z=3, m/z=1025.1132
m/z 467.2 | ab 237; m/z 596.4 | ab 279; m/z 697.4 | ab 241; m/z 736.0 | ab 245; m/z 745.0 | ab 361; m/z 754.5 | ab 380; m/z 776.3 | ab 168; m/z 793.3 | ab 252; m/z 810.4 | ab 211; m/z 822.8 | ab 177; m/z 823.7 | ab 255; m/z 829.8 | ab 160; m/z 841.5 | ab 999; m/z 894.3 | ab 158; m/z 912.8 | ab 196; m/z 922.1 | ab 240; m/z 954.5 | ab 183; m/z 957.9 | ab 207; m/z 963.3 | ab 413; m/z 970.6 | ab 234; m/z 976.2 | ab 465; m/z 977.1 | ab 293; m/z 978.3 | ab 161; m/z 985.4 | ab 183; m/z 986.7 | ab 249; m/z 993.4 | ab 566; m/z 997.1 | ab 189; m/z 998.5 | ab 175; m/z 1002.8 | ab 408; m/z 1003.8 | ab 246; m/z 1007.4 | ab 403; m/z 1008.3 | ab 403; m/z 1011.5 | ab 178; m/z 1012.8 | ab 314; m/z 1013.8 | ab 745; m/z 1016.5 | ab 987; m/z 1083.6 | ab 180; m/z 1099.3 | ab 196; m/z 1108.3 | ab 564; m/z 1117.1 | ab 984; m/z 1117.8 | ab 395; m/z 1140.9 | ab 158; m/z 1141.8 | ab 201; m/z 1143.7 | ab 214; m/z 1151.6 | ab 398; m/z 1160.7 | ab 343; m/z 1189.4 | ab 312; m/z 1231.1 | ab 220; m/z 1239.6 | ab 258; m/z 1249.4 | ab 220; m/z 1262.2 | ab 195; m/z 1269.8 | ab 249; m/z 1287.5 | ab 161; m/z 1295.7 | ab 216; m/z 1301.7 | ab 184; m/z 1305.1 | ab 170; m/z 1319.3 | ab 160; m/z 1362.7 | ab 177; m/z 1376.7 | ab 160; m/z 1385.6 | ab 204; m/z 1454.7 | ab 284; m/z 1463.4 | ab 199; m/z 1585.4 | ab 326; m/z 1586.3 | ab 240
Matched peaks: y3 at 467.2, y4 at 596.4, y5 at 697.4, y6 at 754.5, y7 at 841.5, y8 at 954.5, y9 at 1083.6, y11 at 1287.5, y13++ at 745.0, y14++ at 810.4, y19++ at 1140.9, y21++ at 1262.2, y22++ at 1319.3, y23++ at 1362.7, y24+++ at 963.3, b12 at 1454.7, b15++ at 894.3, b19++ at 1117.1, b20++ at 1160.7, b21++ at 1189.4, b22++ at 1239.6, b24++ at 1385.6, b25+++ at 976.2, y13-H2O++ at 736.0, b7-NH3 at 776.3, b20-H2O++ at 1151.6, b24-H2O++ at 1376.7, b7 or b13++ at 793.3
Peptide candidates: {"DAYSNLEYFHTIMSNGM[Oxidation]EISGTEYRE": "90%", "DAYSNLEYFHTIM[Oxidation]SNGMEISGTEYRE": "5%"}
Mods: oxidation on M17
Molecular formula: C132H193N33O48S2
Precursor error: +2.0 ppm
Explained intensity: 45%
Bonds covered: 17 of 25
Measured neutral mass: 3072.318 Da

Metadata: Organisms in this study: Bathymodiolus thermophilus and Bathymodiolus azoricus. Sample details: material: gill tissue. The peptides result from digestion with trypsin. Fragments were measured at unit resolution, so match them within 0.5 m/z.